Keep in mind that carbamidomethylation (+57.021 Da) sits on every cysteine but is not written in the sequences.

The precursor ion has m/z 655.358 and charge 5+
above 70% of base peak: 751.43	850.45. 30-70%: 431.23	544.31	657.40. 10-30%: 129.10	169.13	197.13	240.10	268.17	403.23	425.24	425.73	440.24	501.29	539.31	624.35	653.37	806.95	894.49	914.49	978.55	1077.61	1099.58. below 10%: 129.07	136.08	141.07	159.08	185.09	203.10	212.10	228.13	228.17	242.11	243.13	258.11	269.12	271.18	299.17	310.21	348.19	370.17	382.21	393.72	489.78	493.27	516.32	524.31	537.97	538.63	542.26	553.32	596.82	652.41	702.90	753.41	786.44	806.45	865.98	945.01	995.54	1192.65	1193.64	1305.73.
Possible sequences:
1. PVAYIIEQAGGLATTGTQPVLDVKPEAIHQR, 99%
Modified residues: none; Calculated monoisotopic mass: 3271.7565 Da; Intensity explained: 87%; Protein match: Fructose-1,6-bisphosphatase isozyme 2 (FBP2, O00757); Species: Homo sapiens; Measured neutral mass: 3271.754 Da
Annotation: 129.07 internal AG, 136.08 imm. Y, 141.07 internal TG-H2O, 159.08 internal TG, 169.13 a2, 185.09 internal TT-H2O, 197.13 b2, 203.10 internal TT, 228.13 internal GGL, 228.17 internal VK, 240.10 internal EQ-H2O, 243.13 internal IE, 258.11 internal EQ, 268.17 b3, 299.17 internal AGGL, 310.21 internal PVL, 348.19 internal AYI, 403.23 a4, 425.24 internal PVLD, 425.73 y7++, 431.23 b4, 440.24 y3, 489.78 y8++, 501.29 y13+++, 516.32 a5, 539.31 y9++, 544.31 b5, 553.32 y4, 596.82 y10++, 624.35 y5, 653.37 y11++, 657.40 b6, 702.90 y12++, 751.43 y13++, 753.41 y6, 786.44 b7, 806.45 y14-H2O++, 806.95 y14-NH3++, 850.45 y7, 865.98 y15++, 894.49 y16++, 914.49 b8, 945.01 y17++, 978.55 y8, 995.54 y18++, 1077.61 y9, 1099.58 b11, 1192.65 y10, 1305.73 y11

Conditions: Species sampled: Homo sapiens. Ions fragmented via HCD.